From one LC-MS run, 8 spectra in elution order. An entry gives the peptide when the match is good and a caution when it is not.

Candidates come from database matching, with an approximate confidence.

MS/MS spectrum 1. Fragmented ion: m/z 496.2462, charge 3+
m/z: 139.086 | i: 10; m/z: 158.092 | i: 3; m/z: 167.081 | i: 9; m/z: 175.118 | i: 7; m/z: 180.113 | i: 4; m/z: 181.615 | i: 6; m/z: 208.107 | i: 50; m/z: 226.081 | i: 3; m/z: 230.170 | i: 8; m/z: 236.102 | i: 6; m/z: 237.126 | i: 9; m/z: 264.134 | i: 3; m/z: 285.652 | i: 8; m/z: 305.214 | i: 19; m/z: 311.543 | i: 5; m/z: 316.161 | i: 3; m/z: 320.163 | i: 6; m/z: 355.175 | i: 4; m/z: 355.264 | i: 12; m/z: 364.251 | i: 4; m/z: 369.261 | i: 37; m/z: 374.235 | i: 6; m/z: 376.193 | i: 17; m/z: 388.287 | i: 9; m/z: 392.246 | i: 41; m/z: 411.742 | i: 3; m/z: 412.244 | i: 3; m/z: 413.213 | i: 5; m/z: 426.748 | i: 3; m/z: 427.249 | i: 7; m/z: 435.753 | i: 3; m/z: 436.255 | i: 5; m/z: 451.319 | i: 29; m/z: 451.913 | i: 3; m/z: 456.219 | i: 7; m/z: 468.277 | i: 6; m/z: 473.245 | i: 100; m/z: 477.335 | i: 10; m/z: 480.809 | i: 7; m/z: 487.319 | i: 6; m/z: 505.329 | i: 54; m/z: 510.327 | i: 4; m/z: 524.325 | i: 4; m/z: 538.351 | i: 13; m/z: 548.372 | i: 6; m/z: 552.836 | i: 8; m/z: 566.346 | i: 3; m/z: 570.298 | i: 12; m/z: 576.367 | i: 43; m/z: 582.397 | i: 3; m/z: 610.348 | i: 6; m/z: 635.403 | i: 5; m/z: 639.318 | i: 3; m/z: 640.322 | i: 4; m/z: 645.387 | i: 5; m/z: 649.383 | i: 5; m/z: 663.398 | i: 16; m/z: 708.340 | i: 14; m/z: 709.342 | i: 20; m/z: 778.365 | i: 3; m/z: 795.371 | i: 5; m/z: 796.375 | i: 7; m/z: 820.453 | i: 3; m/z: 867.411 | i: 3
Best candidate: [TMTpro]-SLASSS[Phospho]PPGSGR 95%
Chemical formula: C52[13C]7H101N16[15N]2O24P
Mass error: +1.2 ppm
Backbone bonds with an ion: 8 of 11
Neutral mass: 1485.717 Da
Annotated peaks:
mz,ion
158.092,y1-NH3
175.118,y1
237.126,y5++
285.652,y6++
305.214,tag ion
320.163,y7-H3PO4++
364.251,a1
376.193,y4
392.246,b1
456.219,y5-NH3
473.245,y5
477.335,a2
487.319,b2-H2O
505.329,b2
548.372,a3
570.298,y6
576.367,b3
635.403,a4
639.318,y7-H3PO4
645.387,b4-H2O
663.398,b4

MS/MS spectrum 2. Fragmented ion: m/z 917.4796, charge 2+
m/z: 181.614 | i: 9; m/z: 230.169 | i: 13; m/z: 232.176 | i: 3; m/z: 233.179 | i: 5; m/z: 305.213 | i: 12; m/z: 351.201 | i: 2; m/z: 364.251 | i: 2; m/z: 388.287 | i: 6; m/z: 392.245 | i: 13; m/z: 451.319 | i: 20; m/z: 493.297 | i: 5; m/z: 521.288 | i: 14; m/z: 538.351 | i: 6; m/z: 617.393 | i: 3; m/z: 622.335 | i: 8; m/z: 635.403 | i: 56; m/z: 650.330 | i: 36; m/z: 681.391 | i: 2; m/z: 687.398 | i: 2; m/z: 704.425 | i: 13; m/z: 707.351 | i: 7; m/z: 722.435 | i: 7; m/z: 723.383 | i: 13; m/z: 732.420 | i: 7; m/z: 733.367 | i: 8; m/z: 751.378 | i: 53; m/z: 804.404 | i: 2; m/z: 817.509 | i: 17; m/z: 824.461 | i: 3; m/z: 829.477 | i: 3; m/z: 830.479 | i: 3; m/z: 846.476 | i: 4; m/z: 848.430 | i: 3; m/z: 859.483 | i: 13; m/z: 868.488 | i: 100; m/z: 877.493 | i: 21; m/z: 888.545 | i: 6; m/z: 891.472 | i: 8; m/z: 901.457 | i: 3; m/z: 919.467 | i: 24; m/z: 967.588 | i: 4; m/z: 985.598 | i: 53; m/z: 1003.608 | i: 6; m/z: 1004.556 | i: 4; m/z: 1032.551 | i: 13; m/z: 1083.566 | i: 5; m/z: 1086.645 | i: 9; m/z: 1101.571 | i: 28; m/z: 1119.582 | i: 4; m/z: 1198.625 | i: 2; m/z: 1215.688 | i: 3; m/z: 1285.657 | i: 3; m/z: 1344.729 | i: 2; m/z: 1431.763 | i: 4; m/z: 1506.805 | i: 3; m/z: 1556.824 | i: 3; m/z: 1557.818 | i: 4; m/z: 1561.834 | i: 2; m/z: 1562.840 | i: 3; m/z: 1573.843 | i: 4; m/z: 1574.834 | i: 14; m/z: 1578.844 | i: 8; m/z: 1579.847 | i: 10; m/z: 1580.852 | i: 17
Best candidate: [TMTpro]-SEETPAIS[Phospho]PSK[TMTpro] 99%
Chemical formula: C64[13C]14H131N14[15N]4O29P
Mass error: +1.5 ppm
Backbone bonds with an ion: 10 of 10
Neutral mass: 1832.945 Da
Annotated peaks:
mz,ion
305.213,tag ion
364.251,a1
392.245,b1
451.319,y1
493.297,a2
521.288,b2
538.351,y2
617.393,y3-H2O
622.335,a3
635.403,y3
650.330,b3
704.425,y4-H3PO4
723.383,a4
733.367,b4-H2O
751.378,b4
817.509,y5-H3PO4
848.430,b5
868.488,p-H3PO4++
888.545,y6-H3PO4
891.472,a6
901.457,b6-H2O
919.467,b6
985.598,y7-H3PO4
1004.556,a7
1032.551,b7
1083.566,y7
1086.645,y8-H3PO4
1101.571,b8-H3PO4
1198.625,b9-H3PO4
1215.688,y9-H3PO4
1285.657,b10-H3PO4
1344.729,y10-H3PO4

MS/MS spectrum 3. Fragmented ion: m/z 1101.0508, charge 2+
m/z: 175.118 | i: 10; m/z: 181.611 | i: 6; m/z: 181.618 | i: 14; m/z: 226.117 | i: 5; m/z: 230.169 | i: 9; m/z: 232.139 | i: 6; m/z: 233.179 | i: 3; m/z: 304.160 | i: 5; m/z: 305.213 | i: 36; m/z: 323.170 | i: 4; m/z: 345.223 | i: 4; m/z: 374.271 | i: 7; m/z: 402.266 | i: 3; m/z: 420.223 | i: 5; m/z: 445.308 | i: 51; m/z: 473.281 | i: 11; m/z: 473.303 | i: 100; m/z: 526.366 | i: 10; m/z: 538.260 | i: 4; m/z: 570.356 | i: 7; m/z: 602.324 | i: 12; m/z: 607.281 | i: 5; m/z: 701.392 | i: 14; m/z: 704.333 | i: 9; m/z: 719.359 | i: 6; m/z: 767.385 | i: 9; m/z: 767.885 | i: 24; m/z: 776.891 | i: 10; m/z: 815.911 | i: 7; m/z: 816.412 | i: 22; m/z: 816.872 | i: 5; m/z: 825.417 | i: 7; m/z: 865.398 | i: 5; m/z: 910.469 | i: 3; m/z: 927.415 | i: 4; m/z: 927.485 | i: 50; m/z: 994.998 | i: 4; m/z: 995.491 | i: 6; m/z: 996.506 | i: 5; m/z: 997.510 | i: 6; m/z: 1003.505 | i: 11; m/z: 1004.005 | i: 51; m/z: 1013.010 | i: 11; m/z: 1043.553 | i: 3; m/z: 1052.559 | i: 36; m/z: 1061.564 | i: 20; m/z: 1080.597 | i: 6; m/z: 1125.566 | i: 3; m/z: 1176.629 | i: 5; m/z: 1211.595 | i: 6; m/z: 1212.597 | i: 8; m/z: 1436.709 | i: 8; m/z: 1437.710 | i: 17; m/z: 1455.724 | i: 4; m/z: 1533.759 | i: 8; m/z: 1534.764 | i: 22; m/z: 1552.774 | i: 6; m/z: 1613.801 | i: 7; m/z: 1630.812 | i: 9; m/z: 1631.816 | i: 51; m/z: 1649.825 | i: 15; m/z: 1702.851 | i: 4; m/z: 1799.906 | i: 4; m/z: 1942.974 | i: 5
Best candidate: [TMTpro]-PAPPPQSQS[Phospho]PEVEQLGR 80%; alternatively [TMTpro]-PAPPPQS[Phospho]QSPEVEQLGR 20%
Neutral mass: 2200.087 Da
Annotated peaks under the best match:
mz,ion
175.118,y1
226.117,int(PQ)
232.139,y2
305.213,tag ion
323.170,int(PPQ)
345.223,y3
374.271,a1
402.266,b1
420.223,int(PPPQ)
445.308,a2
473.281,y4
473.303,b2
538.260,int(PPQSQ)
570.356,b3
602.324,y5
701.392,y6
767.385,y14-H3PO4++
815.911,y15-H3PO4++
927.485,y8
996.506,y9-H3PO4
997.510,y9-H3PO4 isotope
1176.629,b9-H3PO4
1211.595,y11-H3PO4
1212.597,y11-H3PO4 isotope
1436.709,y13-H3PO4
1533.759,y14-H3PO4

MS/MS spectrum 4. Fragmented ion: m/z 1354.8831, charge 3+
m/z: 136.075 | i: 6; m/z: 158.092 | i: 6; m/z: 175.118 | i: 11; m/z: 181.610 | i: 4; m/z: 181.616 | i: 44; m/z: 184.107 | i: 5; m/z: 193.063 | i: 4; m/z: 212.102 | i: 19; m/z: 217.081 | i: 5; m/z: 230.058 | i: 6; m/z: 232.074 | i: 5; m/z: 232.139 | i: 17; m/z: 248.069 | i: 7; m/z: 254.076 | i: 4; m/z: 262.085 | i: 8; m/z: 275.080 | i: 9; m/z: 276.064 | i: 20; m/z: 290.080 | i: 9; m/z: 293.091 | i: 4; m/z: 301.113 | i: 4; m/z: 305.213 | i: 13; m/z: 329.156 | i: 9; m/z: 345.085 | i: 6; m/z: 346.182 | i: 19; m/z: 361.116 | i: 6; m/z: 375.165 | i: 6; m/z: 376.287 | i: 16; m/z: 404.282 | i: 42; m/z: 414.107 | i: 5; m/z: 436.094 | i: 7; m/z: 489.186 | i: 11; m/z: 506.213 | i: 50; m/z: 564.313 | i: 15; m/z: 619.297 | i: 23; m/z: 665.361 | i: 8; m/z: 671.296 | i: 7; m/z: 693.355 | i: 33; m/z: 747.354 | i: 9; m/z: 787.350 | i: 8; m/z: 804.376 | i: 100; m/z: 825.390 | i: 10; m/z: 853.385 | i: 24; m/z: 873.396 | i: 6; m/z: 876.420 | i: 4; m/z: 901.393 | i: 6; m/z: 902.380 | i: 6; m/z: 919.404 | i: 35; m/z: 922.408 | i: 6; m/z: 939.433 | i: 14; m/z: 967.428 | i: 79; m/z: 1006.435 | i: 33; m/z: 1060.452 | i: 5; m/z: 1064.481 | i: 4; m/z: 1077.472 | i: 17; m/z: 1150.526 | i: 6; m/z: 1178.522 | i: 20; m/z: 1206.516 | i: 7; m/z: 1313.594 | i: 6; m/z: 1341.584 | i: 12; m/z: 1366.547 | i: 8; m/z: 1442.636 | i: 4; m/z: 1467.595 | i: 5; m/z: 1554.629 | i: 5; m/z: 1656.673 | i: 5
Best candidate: [TMTpro]-VC[Carbamidomethyl]EC[Carbamidomethyl]NPNYTGSAC[Carbamidomethyl]DC[Carbamidomethyl]SLDTSTC[Carbamidomethyl]EASN[Deamidated]GQIC[Carbamidomethyl]NGR 99%
Chemical formula: C150[13C]7H249N47[15N]2O65S6
Mass error: +2.2 ppm
Backbone bonds with an ion: 23 of 32
Neutral mass: 4061.627 Da
Annotated peaks:
mz,ion
136.075,imm. Y
158.092,y1-NH3
175.118,y1
184.107,int(NP-CO)
212.102,int(NP)
217.081,int(DT)
230.058,int(C[Carbamidomethyl]S-H2O)
232.074,int(AC[Carbamidomethyl])
232.139,y2
248.069,int(C[Carbamidomethyl]S)
262.085,int(TC[Carbamidomethyl])
275.080,int(C[Carbamidomethyl]N)
276.064,int(C[Carbamidomethyl]D)
290.080,int(C[Carbamidomethyl]E)
301.113,int(N[Deamidated]GQ)
305.213,tag ion
329.156,y3-NH3
346.182,y3
361.116,int(C[Carbamidomethyl]EA)
375.165,int(PNY)
376.287,a1
404.282,b1
436.094,int(C[Carbamidomethyl]DC[Carbamidomethyl])
489.186,y4-NH3
506.213,y4
564.313,b2
619.297,y5
665.361,a3
693.355,b3
747.354,y6
787.350,y7-NH3
804.376,y7
825.390,a4
853.385,b4
902.380,y8-NH3
919.404,y8
939.433,a5
967.428,b5
1006.435,y9
1060.452,y10-NH3
1064.481,b6
1077.472,y10
1150.526,a7
1178.522,b7
1206.516,y11
1313.594,a8
1341.584,b8
1366.547,y12
1442.636,b9
1467.595,y13
1554.629,y14

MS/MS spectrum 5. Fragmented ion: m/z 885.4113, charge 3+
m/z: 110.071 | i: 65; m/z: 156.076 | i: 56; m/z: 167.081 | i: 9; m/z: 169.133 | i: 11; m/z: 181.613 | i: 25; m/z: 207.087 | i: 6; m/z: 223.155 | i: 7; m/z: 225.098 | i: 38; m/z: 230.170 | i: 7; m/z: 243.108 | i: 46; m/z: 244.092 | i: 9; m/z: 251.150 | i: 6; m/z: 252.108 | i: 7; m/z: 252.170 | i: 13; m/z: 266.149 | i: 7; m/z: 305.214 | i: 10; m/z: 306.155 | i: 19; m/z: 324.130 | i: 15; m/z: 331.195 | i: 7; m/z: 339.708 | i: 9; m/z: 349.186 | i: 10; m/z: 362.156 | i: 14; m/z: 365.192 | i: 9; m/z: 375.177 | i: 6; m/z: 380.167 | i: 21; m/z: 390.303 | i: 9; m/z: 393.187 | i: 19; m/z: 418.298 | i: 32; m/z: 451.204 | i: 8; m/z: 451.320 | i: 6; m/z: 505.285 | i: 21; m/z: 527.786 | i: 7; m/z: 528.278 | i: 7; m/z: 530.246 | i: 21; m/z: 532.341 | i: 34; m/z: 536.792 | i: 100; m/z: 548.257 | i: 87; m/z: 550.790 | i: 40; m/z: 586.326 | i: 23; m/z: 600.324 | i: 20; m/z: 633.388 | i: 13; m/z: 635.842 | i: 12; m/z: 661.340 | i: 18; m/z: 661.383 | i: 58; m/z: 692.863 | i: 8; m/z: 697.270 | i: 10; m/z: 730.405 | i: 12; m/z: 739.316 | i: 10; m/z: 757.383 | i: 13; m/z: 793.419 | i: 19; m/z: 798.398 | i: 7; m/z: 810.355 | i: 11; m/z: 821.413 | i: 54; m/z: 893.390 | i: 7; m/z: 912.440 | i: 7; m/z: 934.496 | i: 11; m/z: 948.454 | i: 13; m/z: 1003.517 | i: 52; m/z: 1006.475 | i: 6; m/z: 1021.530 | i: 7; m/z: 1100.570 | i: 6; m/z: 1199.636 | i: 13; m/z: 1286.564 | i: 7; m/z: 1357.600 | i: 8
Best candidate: [TMTpro]-LNEC[Carbamidomethyl]IS[Phospho]PVANEMNHLPAHSH 99%
Chemical formula: C103[13C]7H174N31[15N]2O37PS2
Mass error: +0.7 ppm
Backbone bonds with an ion: 15 of 19
Neutral mass: 2653.212 Da
Annotated peaks:
mz,ion
110.071,imm. H
156.076,y1
223.155,int(HL-CO)
225.098,y2-H2O
243.108,y2
244.092,int(NE)
251.150,int(HL)
252.108,int(NH)
305.214,tag ion
306.155,int(PAH)
362.156,y3-H2O
365.192,int(NHL)
380.167,y3
390.303,a1
393.187,int(PAHS)
418.298,b1
451.204,y4
530.246,y5-H2O
532.341,b2
548.257,y5
633.388,a3
661.340,y6
661.383,b3
793.419,a4
798.398,y7
821.413,b4
912.440,y8
934.496,b5
948.454,b14-H3PO4++
1003.517,b6-H3PO4
1100.570,b7-H3PO4
1199.636,b8-H3PO4
1286.564,y11
1357.600,y12

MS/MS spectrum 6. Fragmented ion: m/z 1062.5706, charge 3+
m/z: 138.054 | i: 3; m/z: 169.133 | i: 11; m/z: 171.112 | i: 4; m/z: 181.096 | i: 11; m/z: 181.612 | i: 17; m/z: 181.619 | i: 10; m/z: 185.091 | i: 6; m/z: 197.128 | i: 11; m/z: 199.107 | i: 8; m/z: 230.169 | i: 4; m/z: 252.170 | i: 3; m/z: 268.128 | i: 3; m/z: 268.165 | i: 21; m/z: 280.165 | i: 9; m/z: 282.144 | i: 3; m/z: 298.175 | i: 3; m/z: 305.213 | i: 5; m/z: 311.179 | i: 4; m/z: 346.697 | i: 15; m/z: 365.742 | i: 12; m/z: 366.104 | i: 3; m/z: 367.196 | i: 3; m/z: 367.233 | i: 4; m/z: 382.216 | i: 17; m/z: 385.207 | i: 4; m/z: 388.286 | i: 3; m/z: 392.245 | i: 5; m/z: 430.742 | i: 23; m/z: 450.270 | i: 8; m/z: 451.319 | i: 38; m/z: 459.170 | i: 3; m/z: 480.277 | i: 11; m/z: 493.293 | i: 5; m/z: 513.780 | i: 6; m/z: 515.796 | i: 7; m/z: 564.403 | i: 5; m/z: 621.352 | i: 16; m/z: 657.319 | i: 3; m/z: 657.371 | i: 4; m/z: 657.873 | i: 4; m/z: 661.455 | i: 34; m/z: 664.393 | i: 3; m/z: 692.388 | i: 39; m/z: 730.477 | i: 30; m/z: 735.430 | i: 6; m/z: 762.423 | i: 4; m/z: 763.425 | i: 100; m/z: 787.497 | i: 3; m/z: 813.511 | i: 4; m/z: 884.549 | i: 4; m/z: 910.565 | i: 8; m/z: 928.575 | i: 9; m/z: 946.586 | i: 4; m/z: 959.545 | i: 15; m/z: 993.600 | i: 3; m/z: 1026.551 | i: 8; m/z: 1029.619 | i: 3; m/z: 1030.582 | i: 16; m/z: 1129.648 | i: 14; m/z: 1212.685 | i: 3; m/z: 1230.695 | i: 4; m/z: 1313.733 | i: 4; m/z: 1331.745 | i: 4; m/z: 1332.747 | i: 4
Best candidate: [TMTpro]-STQAAPVAVTTPTVSSGQATPTS[Phospho]PIK[TMTpro] 99%
Chemical formula: C123[13C]14H232N31[15N]4O48P
Mass error: +0.7 ppm
Backbone bonds with an ion: 14 of 25
Neutral mass: 3184.690 Da
Annotated peaks:
mz,ion
169.133,int(PV-CO)
171.112,int(VA)
181.096,int(TP-H2O)
197.128,int(PV)
199.107,int(TP)
268.165,int(APV)
280.165,int(PTV-H2O)
298.175,int(PTV)
305.213,tag ion
365.742,y4-H3PO4++
366.104,int(PTS[Phospho])
367.233,int(PVAV)
385.207,int(PTVS)
392.245,b1
451.319,y1
493.293,b2
513.780,y6++
564.403,y2
621.352,b3
661.455,y3
664.393,a4
692.388,b4
730.477,y4-H3PO4
735.430,a5
763.425,b5
928.575,y6-H3PO4
959.545,b7
1026.551,y6
1029.619,y7-H3PO4
1030.582,b8
1129.648,b9
1212.685,b10-H2O
1230.695,b10
1313.733,b11-H2O
1331.745,b11
1332.747,b11 isotope

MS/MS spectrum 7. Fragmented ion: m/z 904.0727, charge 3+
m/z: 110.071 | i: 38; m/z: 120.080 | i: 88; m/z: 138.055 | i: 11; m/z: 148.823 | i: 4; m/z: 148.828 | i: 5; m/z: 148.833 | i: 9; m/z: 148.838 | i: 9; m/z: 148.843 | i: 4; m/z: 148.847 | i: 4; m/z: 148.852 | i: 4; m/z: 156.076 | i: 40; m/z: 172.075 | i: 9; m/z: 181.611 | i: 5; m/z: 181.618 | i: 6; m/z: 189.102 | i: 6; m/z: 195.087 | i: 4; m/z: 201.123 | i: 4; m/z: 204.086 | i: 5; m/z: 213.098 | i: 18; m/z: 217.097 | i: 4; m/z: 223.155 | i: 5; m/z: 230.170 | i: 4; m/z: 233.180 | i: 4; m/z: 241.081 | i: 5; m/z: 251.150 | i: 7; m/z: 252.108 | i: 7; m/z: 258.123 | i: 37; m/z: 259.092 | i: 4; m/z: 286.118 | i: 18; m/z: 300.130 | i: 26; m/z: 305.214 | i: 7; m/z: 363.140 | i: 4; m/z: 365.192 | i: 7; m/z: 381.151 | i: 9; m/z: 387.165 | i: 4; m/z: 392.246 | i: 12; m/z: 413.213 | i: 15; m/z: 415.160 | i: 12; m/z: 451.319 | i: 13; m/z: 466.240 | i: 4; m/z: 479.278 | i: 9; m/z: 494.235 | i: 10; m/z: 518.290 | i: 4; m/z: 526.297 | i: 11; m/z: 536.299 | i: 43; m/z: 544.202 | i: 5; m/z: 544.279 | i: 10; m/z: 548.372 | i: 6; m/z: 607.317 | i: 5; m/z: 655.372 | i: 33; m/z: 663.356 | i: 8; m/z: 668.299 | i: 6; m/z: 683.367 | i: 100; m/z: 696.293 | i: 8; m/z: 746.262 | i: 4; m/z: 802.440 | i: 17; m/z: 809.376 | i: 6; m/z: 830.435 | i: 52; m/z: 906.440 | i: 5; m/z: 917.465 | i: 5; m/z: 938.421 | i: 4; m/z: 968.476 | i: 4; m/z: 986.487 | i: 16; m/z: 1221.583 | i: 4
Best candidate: [TMTpro]-SSGFFSS[Phospho]FEESDIENHLISGH 90%; alternatively [TMTpro]-SSGFFSSFEES[Phospho]DIENHLISGH 10%
Chemical formula: C110[13C]7H170N27[15N]2O43P
Mass error: +1.6 ppm
Backbone bonds with an ion: 14 of 20
Neutral mass: 2709.196 Da
Annotated peaks under the best match:
mz,ion
110.071,imm. H
120.080,imm. F
156.076,y1
195.087,y2-H2O
201.123,int(IS)
213.098,y2
223.155,int(HL-CO)
241.081,int(EE-H2O)
251.150,int(HL)
252.108,int(NH)
259.092,int(EE)
300.130,y3
305.214,tag ion
363.140,int(ENH-H2O)
365.192,int(NHL)
381.151,int(ENH)
392.246,b1
413.213,y4
479.278,b2
494.235,int(IENH)
518.290,b3-H2O
526.297,y5
536.299,b3
655.372,a4
663.356,y6
683.367,b4
802.440,a5
830.435,b5
906.440,y8
917.465,b6
986.487,b7-H3PO4
1221.583,y11

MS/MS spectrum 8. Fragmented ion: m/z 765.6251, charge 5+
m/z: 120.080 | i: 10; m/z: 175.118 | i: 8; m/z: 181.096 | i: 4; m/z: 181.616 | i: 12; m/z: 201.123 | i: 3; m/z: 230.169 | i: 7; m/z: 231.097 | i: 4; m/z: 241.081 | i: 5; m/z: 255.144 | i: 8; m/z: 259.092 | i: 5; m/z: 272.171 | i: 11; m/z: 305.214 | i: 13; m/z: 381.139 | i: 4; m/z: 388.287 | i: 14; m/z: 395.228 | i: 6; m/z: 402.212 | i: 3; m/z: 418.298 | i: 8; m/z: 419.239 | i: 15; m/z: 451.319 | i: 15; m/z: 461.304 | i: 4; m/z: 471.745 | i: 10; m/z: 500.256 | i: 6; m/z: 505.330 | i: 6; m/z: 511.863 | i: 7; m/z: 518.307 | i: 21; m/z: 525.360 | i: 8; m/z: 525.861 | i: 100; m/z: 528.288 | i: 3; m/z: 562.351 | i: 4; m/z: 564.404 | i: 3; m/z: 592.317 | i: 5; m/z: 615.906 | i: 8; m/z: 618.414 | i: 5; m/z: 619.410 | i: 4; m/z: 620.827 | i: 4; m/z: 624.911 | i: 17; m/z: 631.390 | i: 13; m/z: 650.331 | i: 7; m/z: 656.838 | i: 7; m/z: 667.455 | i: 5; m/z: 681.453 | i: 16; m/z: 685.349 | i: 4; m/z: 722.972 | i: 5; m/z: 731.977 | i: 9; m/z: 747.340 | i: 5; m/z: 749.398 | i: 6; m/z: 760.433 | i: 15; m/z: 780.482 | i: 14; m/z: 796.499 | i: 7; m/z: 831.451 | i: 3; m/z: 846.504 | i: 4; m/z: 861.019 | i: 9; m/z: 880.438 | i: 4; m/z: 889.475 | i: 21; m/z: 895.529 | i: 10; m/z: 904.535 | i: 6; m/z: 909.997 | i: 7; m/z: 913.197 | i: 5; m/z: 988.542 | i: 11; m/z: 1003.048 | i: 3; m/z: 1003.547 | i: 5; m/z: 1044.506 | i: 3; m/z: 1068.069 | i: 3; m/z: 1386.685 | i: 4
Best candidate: [TMTpro]-LSLK[TMTpro]PTLTEESVK[TMTpro]ES[Phospho]AEVEEIVFPR as its M+1 isotope 95%
Chemical formula: C150[13C]21H284N33[15N]6O55P
Backbone bonds with an ion: 19 of 24
Neutral mass: 3823.089 Da (M+1 peak)
Annotated peaks:
mz,ion
120.080,imm. F
175.118,y1
201.123,int(SL)
231.097,int(TE)
241.081,int(EE-H2O)
255.144,y2-NH3
259.092,int(EE)
272.171,y2
305.214,tag ion
402.212,y3-NH3
418.298,b1
419.239,y3
505.330,b2
518.307,y4
525.861,b4++
562.351,int(K[TMTpro]E)
615.906,b6-H2O++
618.414,b3
619.410,int(SVK[TMTpro])
624.911,b6++
631.390,y5
681.453,b7++
722.972,b8-H2O++
731.977,b8++
760.433,y6
780.482,b13+++
796.499,b9++
861.019,b10++
889.475,y7
895.529,b11-H2O++
904.535,b11++
909.997,y13-H3PO4++
988.542,y8
1003.048,y15-H3PO4++
1003.547,y15-H3PO4++ isotope
1386.685,y12-H3PO4

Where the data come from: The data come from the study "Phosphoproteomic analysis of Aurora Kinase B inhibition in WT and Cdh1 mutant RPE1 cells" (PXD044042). Sample species: Homo sapiens. Recorded for this sample: strain: RPE1; material: cells; tmt mix: wild type and Cdh1 mutant, barasertib and untreated. The proteins underwent trypsin digestion. These are HCD spectra acquired on Orbitrap Eclipse.